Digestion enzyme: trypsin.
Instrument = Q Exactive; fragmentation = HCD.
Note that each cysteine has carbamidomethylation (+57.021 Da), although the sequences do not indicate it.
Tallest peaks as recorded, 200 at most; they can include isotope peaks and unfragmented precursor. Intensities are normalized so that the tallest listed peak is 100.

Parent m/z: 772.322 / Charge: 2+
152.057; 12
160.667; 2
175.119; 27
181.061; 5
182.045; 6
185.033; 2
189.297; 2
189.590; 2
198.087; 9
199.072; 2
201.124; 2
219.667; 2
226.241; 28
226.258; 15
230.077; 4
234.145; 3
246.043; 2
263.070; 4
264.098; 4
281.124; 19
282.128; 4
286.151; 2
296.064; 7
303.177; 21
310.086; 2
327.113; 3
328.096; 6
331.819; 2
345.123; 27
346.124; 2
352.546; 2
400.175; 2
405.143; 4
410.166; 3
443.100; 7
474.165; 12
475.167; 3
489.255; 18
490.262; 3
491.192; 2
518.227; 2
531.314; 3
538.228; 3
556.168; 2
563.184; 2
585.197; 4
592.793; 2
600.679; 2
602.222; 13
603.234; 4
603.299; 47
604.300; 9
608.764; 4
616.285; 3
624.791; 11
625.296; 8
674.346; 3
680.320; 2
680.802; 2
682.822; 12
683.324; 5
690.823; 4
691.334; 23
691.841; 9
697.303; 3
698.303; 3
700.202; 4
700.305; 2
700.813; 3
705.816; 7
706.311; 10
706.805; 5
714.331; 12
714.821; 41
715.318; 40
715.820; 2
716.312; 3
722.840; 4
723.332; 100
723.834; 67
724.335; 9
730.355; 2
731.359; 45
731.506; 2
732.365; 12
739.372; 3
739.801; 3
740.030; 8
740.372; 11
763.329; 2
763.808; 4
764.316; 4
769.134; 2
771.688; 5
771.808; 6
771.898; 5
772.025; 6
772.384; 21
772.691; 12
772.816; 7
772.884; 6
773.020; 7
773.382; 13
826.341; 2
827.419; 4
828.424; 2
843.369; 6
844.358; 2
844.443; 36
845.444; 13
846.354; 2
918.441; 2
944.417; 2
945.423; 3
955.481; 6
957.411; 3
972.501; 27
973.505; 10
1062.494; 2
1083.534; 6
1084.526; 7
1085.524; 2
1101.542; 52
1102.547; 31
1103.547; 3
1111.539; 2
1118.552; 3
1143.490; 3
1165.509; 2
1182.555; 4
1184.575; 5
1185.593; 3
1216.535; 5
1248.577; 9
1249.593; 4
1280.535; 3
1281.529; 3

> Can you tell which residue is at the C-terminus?
Residue: arginine (R).

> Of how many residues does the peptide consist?
Number of residues: 11.

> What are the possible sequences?
* S(ph)QM(ox)EQLQNWQR (99%)

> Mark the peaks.
p-H3PO4++ at 723.332, p-H3PO4++ isotope at 723.834, y8 at 1101.542, y4 at 603.299, y5 at 731.359, y6 at 844.443, y8 isotope at 1102.547, y1 at 175.119, b3-H3PO4 at 345.123, y7 at 972.501, y2 at 303.177, y3 at 489.255, y6 isotope at 845.444, b5-H3PO4 at 602.222, y5-NH3 at 714.331, y5 isotope at 732.365, b4-H3PO4 at 474.165, y9++ at 624.791, y7 isotope at 973.505, y4 isotope at 604.300, b2-H3PO4 at 198.087, y9 at 1248.577, p-H3PO4++ 2nd isotope at 724.335, y9++ isotope at 625.296, b2 at 296.064, y8-NH3 at 1084.526, b3 at 443.100, y8-H2O at 1083.534, b7-H3PO4 at 843.369, y7-NH3 at 955.481, y9-CH4SO at 1184.575, p-NH3++ at 763.808, b5 at 700.202, internal QM(ox)E at 405.143, y6-NH3 at 827.419, p-NH3++ isotope at 764.316, y9-NH3++ at 616.285, y3 isotope at 490.262, b9-H3PO4 at 1143.490, b4-H3PO4 isotope at 475.167, y8 2nd isotope at 1103.547, b8-H3PO4 at 957.411, y9-CH4SO++ at 592.793, y2-NH3 at 286.151, y8-NH3 isotope at 1085.524, b3-H3PO4 isotope at 346.124, internal M(ox)EQL at 518.227, y6-NH3 isotope at 828.424